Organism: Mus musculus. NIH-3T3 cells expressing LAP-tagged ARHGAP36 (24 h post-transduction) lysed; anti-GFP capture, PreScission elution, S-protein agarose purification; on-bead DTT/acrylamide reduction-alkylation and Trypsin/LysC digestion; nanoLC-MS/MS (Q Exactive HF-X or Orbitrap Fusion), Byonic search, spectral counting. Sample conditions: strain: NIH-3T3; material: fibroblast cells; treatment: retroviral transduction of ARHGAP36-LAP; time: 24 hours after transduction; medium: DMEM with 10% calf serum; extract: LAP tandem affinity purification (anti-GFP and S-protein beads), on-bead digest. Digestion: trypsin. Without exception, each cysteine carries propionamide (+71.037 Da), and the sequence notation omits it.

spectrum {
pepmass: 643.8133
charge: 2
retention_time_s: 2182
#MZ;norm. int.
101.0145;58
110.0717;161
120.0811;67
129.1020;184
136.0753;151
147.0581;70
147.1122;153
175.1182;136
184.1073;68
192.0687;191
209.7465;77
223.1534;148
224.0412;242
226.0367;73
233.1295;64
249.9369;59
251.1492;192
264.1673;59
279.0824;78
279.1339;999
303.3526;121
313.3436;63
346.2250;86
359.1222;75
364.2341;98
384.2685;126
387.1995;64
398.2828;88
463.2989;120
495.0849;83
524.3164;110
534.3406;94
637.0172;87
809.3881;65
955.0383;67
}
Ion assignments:
- y2+ +PY, 279.1339
- b2+ +HI, 251.1492
- b3+ +I, 364.2341
- b4+ +V, 463.2989
- b5+ +A, 534.3406
- b3-H2O+, 346.2250
- a2+, 223.1534
- H immonium, 110.0717
- Y immonium, 136.0753
Leading candidate: HIIVACEGNPY 0.99
Error: -0.4 ppm | Intensity explained: 45% | Bonds covered: 5 of 10 | Observed mass: 1285.612 Da | Cleavage: one end was not made by the enzyme | Residues the ladder does not order: H1-I2, C6-N9, P10-Y11